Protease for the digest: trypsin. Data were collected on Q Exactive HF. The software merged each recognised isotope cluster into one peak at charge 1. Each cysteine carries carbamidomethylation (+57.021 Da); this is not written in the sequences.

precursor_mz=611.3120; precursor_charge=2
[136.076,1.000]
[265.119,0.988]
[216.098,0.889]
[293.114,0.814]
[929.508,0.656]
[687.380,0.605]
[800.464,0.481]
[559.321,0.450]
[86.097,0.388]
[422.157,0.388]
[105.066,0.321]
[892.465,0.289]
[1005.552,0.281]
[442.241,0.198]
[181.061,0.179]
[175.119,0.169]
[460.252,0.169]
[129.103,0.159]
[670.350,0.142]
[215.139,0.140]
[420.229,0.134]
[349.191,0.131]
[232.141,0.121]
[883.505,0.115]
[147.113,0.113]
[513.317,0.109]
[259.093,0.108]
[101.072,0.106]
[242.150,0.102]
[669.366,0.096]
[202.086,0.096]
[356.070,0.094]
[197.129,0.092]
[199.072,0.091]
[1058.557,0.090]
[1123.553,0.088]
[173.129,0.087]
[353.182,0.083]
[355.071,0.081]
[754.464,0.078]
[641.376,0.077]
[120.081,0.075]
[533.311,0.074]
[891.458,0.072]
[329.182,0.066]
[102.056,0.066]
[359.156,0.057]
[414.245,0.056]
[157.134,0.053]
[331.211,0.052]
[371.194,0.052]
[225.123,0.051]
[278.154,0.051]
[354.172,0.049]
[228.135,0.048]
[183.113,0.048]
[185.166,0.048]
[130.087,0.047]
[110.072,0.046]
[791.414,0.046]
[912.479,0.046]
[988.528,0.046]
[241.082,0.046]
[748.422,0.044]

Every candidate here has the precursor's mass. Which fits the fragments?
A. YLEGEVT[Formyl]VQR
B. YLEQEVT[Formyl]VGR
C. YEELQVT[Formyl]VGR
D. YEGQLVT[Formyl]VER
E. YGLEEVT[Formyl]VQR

Answer: C

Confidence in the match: very likely
Ions assigned:
* 86.097 = imm(L/I)
* 101.072 = imm(Q)
* 102.056 = imm(E)
* 136.076 = imm(Y)
* 175.119 = y1
* 228.135 = int(QV)
* 232.141 = y2
* 241.082 = int(EE-H2O)
* 242.150 = int(LQ)
* 259.093 = int(EE)
* 265.119 = a2
* 293.114 = b2
* 331.211 = y3
* 353.182 = int(ELQ-H2O)
* 371.194 = int(ELQ)
* 422.157 = b3
* 442.241 = y4-H2O
* 460.252 = y4
* 559.321 = y5
* 669.366 = y6-H2O
* 670.350 = y6-NH3
* 687.380 = y6
* 800.464 = y7
* 912.479 = y8-NH3
* 929.508 = y8
* 1058.557 = y9